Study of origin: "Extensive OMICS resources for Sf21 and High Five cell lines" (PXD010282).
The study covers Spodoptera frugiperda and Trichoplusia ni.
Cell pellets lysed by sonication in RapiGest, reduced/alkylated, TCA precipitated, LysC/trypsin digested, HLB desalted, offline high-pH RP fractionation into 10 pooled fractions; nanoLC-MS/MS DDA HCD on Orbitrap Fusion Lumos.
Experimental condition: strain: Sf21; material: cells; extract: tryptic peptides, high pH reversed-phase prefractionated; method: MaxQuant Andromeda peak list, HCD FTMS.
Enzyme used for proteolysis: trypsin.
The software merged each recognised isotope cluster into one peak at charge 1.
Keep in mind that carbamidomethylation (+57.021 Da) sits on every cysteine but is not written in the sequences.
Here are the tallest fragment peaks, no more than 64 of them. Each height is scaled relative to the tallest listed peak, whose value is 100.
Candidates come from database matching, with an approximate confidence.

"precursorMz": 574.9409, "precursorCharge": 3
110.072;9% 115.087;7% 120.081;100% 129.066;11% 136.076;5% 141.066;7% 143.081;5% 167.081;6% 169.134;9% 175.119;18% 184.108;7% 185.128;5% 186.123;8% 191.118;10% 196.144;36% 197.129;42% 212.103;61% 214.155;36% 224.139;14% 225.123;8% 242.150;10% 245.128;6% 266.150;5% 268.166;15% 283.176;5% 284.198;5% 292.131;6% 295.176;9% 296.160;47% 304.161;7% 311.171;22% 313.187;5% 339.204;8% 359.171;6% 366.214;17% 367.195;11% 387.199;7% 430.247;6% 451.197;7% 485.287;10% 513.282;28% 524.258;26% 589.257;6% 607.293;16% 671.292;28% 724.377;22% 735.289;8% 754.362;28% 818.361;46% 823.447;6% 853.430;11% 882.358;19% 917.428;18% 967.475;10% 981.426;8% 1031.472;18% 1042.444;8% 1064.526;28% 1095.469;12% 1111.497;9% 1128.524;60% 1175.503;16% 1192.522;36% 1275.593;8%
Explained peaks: imm(H) (110.072) | int. AA-CO (115.087) | imm(F) (120.081) | int. AA (143.081) | y1 (175.119) | int. PN-CO (184.108) | int. LA (185.128) | int. PN (212.103) | a2 (214.155) | b2-H2O (224.139) | b2-NH3 (225.123) | b2 (242.150) | int. FP (245.128) | b3-H2O (295.176) | b3-NH3 (296.160) | y2 (304.161) | int. PNV (311.171) | b3 (313.187) | int. FPN (359.171) | b4-H2O (366.214) | b4-NH3 (367.195) | y3-CH4SO (387.199) | y3 (451.197) | b5-H2O (513.282) | y4-CH4SO (524.258) | y5-CH4SO (671.292) | b7-H2O (724.377) | y5 (735.289) | y6-CH4SO (818.361) | b8-H2O (823.447) | y6 (882.358) | y7-CH4SO (917.428) | y7 (981.426) | y8-CH4SO (1031.472) | y8 (1095.469) | y9-CH4SO (1128.524) | y9-NH3 (1175.503) | y9 (1192.522) | y10-CH4SO (1275.593)
Candidate sequences:
1. QLAAFPNVFM(+15.99)HM(+15.99)ER (99%)
Formula: C76H115N21O21S2
Calculated mass: 1721.8018 Da
Precursor error: -0.5 ppm
Cleavages seen: 10 of 13
Observed mass: 1721.801 Da
Order not shown by the fragments: Q1-L2, A4-F5, M10-H11